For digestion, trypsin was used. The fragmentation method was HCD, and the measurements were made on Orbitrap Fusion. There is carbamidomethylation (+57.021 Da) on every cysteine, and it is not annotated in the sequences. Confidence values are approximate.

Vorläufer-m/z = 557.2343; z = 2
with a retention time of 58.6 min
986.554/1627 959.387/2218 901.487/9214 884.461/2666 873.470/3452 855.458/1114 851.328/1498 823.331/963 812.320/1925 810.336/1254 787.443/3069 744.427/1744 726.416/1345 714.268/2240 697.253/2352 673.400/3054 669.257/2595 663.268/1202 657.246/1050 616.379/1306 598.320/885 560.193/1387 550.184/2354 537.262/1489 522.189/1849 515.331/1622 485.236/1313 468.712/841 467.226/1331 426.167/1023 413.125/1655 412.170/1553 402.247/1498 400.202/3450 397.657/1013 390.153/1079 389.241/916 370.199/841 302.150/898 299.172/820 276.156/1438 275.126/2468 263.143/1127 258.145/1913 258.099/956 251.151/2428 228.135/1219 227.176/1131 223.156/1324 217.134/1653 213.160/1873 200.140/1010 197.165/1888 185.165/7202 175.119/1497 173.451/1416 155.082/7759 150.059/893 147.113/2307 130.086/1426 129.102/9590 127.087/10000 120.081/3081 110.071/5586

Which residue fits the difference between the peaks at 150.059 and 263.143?
The separation is 113.084, consistent with leucine or isoleucine (L/I) at residue mass 113.084.

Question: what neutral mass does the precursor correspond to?
Take the m/z, subtract 1.00728, multiply what remains by 2, and you get 1112.454 Da.

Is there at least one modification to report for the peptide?
Negative.

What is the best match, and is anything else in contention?
GPFCDHHLM - 0.99

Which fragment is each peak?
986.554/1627[?] 959.387/2218[y7] 901.487/9214[?] 884.461/2666[?] 873.470/3452[?] 855.458/1114[?] 851.328/1498[b7] 823.331/963[a7] 812.320/1925[y6] 810.336/1254[?] 787.443/3069[?] 744.427/1744[?] 726.416/1345[?] 714.268/2240[b6] 697.253/2352[?] 673.400/3054[?] 669.257/2595[?] 663.268/1202[?] 657.246/1050[internal PFCDH] 616.379/1306[?] 598.320/885[?] 560.193/1387[internal FCDH] 550.184/2354[internal CDHH] 537.262/1489[y4] 522.189/1849[?] 515.331/1622[?] 485.236/1313[?] 468.712/841[?] 467.226/1331[?] 426.167/1023[b7^2] 413.125/1655[internal CDH] 412.170/1553[?] 402.247/1498[?] 400.202/3450[y3] 397.657/1013[y6-H2O^2] 390.153/1079[internal DHH] 389.241/916[?] 370.199/841[?] 302.150/898[b3] 299.172/820[?] 276.156/1438[?] 275.126/2468[?] 263.143/1127[y2] 258.145/1913[?] 258.099/956[?] 251.151/2428[?] 228.135/1219[?] 227.176/1131[?] 223.156/1324[?] 217.134/1653[?] 213.160/1873[?] 200.140/1010[?] 197.165/1888[?] 185.165/7202[?] 175.119/1497[?] 173.451/1416[?] 155.082/7759[b2] 150.059/893[y1] 147.113/2307[?] 130.086/1426[?] 129.102/9590[?] 127.087/10000[a2] 120.081/3081[imm(F)] 110.071/5586[imm(H)]

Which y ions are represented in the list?
y1, y2, y3, y4, y6 and y7.

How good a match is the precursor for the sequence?
Theory gives m/z 557.2339; the error is then +0.8 ppm.

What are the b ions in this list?
b2, b3, b6 and b7.